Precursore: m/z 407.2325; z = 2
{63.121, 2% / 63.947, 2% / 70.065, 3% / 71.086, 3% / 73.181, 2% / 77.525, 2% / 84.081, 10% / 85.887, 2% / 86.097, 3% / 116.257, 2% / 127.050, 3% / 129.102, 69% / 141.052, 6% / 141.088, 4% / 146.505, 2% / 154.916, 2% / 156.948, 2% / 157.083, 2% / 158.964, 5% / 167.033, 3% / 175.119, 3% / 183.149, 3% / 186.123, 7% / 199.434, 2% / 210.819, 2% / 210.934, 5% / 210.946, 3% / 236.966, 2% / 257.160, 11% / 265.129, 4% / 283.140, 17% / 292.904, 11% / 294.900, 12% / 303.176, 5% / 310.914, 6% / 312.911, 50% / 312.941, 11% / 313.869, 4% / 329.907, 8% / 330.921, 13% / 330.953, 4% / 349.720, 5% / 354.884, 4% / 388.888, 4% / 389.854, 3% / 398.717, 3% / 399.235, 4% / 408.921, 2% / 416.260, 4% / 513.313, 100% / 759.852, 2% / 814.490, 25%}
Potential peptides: none found
Precursor neutral mass: 812.450 Da

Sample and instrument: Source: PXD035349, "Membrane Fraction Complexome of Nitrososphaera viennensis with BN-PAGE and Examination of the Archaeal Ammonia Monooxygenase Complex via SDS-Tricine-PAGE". The sample comes from Nitrososphaera viennensis EN76. Sample details: strain: EN76; material: membrane fraction; medium: freshwater medium with ammonium chloride and pyruvate; setting: continuous bioreactor culture; extract: n-dodecyl-beta-D-maltoside solubilised membrane proteins, gel bands. Cleaved with trypsin. Measurements were performed with Q Exactive HF as the instrument. Processing: isotope clusters collapsed and converted to charge 1; other peaks left as measured.